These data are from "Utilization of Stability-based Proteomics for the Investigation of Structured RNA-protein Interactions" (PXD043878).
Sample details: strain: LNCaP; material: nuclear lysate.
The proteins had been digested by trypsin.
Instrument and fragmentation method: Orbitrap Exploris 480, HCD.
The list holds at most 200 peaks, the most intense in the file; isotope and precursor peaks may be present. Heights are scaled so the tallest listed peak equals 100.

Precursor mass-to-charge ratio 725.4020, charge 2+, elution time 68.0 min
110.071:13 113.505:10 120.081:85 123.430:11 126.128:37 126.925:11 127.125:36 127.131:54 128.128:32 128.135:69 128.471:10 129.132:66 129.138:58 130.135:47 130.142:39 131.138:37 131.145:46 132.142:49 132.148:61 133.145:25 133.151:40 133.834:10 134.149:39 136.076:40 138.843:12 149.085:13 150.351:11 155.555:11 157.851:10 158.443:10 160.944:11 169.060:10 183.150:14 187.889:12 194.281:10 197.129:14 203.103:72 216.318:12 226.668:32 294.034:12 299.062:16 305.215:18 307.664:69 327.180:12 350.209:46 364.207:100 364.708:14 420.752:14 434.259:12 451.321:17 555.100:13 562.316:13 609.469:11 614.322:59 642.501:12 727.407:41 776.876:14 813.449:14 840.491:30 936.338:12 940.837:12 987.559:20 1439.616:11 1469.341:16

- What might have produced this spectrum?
  (tmtpro)-HGDLLFLFPS, probability 99%

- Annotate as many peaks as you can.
  203.103 is y2, 614.322 is b3, 727.407 is b4, 840.491 is b5, 420.752 is b5++, 987.559 is b6, 110.071 is immonium H, 120.081 is immonium F, 305.215 is cleaved tag, 126.128 is reporter ion, 127.125 is reporter ion, 127.131 is reporter ion, 128.128 is reporter ion, 128.135 is reporter ion, 129.132 is reporter ion, 129.138 is reporter ion, 130.135 is reporter ion, 130.142 is reporter ion, 131.138 is reporter ion, 131.145 is reporter ion, 132.142 is reporter ion, 132.148 is reporter ion, 133.145 is reporter ion, 133.151 is reporter ion, 134.149 is reporter ion

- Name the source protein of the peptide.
  Nuclear protein localization protein 4 homolog (NPLOC4, Q8TAT6), residues 71 to 80.

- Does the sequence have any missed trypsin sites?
  Zero.

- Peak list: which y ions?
  y2.

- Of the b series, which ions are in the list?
  b3, b4, b5 and b6.